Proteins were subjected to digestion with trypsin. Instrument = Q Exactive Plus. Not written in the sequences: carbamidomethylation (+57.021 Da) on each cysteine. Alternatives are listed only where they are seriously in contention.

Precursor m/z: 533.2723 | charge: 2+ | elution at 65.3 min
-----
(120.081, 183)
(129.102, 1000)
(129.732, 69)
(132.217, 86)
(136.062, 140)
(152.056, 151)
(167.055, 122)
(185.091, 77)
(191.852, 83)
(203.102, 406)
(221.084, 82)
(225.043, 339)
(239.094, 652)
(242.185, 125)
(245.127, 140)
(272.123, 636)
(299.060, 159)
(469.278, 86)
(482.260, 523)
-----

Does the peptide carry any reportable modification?
Yes, it is modified: phosphorylation on S7.

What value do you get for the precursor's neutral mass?
A neutral mass of 1064.530 Da follows from (m/z − 1.00728) × 2.

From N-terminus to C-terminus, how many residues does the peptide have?
Residue count: 9.

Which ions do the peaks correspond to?
272.123 y3-H3PO4
482.260 y5-H3PO4
203.102 y2
120.081 F immonium
245.127 int(PF)
242.185 b2
469.278 b4-NH3
185.091 y2-H2O

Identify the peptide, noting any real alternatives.
KLPFPLS(ph)PS, secure